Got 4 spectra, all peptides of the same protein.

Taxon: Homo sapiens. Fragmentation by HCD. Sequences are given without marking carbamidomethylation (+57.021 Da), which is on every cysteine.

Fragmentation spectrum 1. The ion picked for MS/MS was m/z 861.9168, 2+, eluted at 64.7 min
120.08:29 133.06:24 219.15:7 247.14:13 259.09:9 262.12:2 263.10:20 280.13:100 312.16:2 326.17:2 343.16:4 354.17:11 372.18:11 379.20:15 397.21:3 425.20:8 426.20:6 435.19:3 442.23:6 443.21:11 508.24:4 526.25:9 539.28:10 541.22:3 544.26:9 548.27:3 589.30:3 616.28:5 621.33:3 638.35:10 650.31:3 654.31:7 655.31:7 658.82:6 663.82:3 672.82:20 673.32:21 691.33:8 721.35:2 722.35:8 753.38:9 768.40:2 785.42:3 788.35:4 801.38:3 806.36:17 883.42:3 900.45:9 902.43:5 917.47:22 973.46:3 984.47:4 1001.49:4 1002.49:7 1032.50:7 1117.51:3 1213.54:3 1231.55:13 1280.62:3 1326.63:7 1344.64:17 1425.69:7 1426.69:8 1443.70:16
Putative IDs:
* EELATFDPVDNIVFN (99%)
Fragment ions:
120.08 29 F immonium
133.06 24 y1
219.15 7 VF-28 internal
247.14 13 VF internal
259.09 9 b2
262.12 2 y2-18
263.10 20 y2-17
280.13 100 y2
312.16 2 DPV internal
326.17 2 ?
343.16 4 DNI internal
354.17 11 b3-18
372.18 11 b3
379.20 15 y3
397.21 3 ?
425.20 8 b4-18
426.20 6 PVDN internal
435.19 3 ATFD internal
442.23 6 VDNI internal
443.21 11 b4
508.24 4 ?
526.25 9 b5-18
539.28 10 PVDNI internal
541.22 3 ?
544.26 9 b5
548.27 3 ?
589.30 3 y5-17
616.28 5 ?
621.33 3 ?
638.35 10 PVDNIV internal
650.31 3 ?
654.31 7 ?
655.31 7 ?
658.82 6 ?
663.82 3 ?
672.82 20 ?
673.32 21 b6-18
691.33 8 b6
721.35 2 y6
722.35 8 ?
753.38 9 ?
768.40 2 ?
785.42 3 ?
788.35 4 b7-18
801.38 3 ?
806.36 17 b7
883.42 3 ?
900.45 9 y8-17
902.43 5 ?
917.47 22 y8
973.46 3 ?
984.47 4 b9-18
1001.49 4 ?
1002.49 7 b9
1032.50 7 y9
1117.51 3 b10
1213.54 3 b11-18
1231.55 13 b11
1280.62 3 y11
1326.63 7 b12-18
1344.64 17 b12
1425.69 7 b13-18
1426.69 8 b13-17
1443.70 16 b13

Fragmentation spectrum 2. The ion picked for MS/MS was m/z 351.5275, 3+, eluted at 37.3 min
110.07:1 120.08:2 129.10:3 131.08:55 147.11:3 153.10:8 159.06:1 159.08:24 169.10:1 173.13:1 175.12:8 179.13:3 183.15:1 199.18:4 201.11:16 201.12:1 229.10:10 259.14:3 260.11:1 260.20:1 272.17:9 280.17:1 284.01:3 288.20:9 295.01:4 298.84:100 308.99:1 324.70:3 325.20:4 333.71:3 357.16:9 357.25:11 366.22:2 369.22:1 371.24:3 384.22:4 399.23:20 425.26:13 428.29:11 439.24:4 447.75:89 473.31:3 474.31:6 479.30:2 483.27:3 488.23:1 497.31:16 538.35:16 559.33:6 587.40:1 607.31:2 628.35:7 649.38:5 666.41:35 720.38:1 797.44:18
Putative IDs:
* SAPMQLHLR (99%)
Fragment ions:
110.07 1 H immonium
120.08 2 ?
129.10 3 ?
131.08 55 a2
147.11 3 ?
153.10 8 ?
159.06 1 ?
159.08 24 b2
169.10 1 AP internal
173.13 1 ?
175.12 8 y1
179.13 3 ?
183.15 1 ?
199.18 4 ?
201.11 16 PM-28 internal
201.12 1 ?
229.10 10 PM internal
259.14 3 ?
260.11 1 MQ internal
260.20 1 ?
272.17 9 ?
280.17 1 ?
284.01 3 ?
288.20 9 y2
295.01 4 ?
298.84 100 y7(3+)
308.99 1 ?
324.70 3 ?
325.20 4 y5-17(2+)
333.71 3 y5(2+)
357.16 9 PMQ internal
357.25 11 ?
366.22 2 ?
369.22 1 ?
371.24 3 ?
384.22 4 ?
399.23 20 y6(2+)
425.26 13 y3
428.29 11 ?
439.24 4 y7-17(2+)
447.75 89 y7(2+)
473.31 3 ?
474.31 6 ?
479.30 2 ?
483.27 3 y8(2+)
488.23 1 ?
497.31 16 ?
538.35 16 y4
559.33 6 ?
587.40 1 ?
607.31 2 PMQLH internal
628.35 7 ?
649.38 5 y5-17
666.41 35 y5
720.38 1 PMQLHL internal
797.44 18 y6

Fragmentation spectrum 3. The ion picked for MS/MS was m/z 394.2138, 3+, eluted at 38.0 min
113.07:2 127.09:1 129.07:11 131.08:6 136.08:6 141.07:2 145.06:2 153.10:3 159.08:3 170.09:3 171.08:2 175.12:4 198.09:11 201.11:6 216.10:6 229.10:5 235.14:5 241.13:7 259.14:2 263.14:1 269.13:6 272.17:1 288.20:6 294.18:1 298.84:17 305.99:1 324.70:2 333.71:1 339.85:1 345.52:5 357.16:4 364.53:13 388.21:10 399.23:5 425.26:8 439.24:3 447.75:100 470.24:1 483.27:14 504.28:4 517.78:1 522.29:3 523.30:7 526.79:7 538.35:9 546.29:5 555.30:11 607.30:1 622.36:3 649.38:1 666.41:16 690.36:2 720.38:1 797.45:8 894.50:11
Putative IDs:
* AGSAPMQLHLR (99%)
Fragment ions:
113.07 2 ?
127.09 1 ?
129.07 11 b2
131.08 6 SA-28 internal
136.08 6 ?
141.07 2 SA-18 internal
145.06 2 GS internal
153.10 3 ?
159.08 3 SA internal
170.09 3 ?
171.08 2 ?
175.12 4 y1
198.09 11 b3-18
201.11 6 PM-28 internal
216.10 6 b3
229.10 5 PM internal
235.14 5 ?
241.13 7 ?
259.14 2 ?
263.14 1 ?
269.13 6 b4-18
272.17 1 ?
288.20 6 y2
294.18 1 ?
298.84 17 ?
305.99 1 ?
324.70 2 ?
333.71 1 y5(2+)
339.85 1 ?
345.52 5 ?
357.16 4 PMQ internal
364.53 13 ?
388.21 10 parent-18(3+)
399.23 5 y6(2+)
425.26 8 y3
439.24 3 y7-17(2+)
447.75 100 y7(2+)
470.24 1 PMQL internal
483.27 14 y8(2+)
504.28 4 ?
517.78 1 y9-18(2+)
522.29 3 ?
523.30 7 ?
526.79 7 y9(2+)
538.35 9 y4
546.29 5 y10-18(2+)
555.30 11 y10(2+)
607.30 1 PMQLH internal
622.36 3 ?
649.38 1 y5-17
666.41 16 y5
690.36 2 ?
720.38 1 PMQLHL internal
797.45 8 y6
894.50 11 y7

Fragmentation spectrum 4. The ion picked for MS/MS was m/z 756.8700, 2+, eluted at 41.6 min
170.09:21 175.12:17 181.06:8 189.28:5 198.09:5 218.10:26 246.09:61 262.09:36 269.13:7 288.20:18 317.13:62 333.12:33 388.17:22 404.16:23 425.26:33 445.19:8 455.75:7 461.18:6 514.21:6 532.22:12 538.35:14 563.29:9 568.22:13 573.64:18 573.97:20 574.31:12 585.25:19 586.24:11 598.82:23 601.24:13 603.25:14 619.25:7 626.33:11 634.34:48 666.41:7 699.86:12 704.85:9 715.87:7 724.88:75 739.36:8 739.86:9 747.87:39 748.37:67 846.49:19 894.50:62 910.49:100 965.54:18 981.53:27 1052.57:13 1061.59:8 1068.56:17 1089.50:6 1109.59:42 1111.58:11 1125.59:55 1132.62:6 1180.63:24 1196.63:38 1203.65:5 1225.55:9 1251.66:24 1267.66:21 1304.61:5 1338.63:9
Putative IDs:
* NMAAGSAPM(+15.99)QLHLR (90%)
Fragment ions:
170.09 21 ?
175.12 17 y1
181.06 8 ?
189.28 5 ?
198.09 5 ?
218.10 26 a2
246.09 61 b2
262.09 36 ?
269.13 7 ?
288.20 18 y2
317.13 62 b3
333.12 33 ?
388.17 22 b4
404.16 23 ?
425.26 33 y3
445.19 8 b5
455.75 7 y7(2+)
461.18 6 ?
514.21 6 b6-18
532.22 12 b6
538.35 14 y4
563.29 9 y10(2+)
568.22 13 ?
573.64 18 ?
573.97 20 ?
574.31 12 ?
585.25 19 b7-18
586.24 11 ?
598.82 23 y11(2+)
601.24 13 ?
603.25 14 b7
619.25 7 ?
626.33 11 ?
634.34 48 y12(2+)
666.41 7 y5
699.86 12 y13(2+)
704.85 9 ?
715.87 7 ?
724.88 75 parent-64(2+)
739.36 8 ?
739.86 9 ?
747.87 39 parent-18(2+)
748.37 67 parent-17(2+)
846.49 19 y7-64
894.50 62 ?
910.49 100 y7
965.54 18 ?
981.53 27 y8
1052.57 13 ?
1061.59 8 y10-64
1068.56 17 y9
1089.50 6 ?
1109.59 42 ?
1111.58 11 ?
1125.59 55 y10
1132.62 6 y11-64
1180.63 24 ?
1196.63 38 y11
1203.65 5 ?
1225.55 9 b12
1251.66 24 ?
1267.66 21 y12
1304.61 5 ?
1338.63 9 b13

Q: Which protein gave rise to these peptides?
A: Apolipoprotein M (APOM, O95445).

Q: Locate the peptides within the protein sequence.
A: EELATFDPVDNIVFN (58-72), NMAAGSAPMQLHLR (72-85), AGSAPMQLHLR (75-85), SAPMQLHLR (77-85).

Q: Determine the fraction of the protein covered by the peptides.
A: 28 of the 188 residues, or 15%.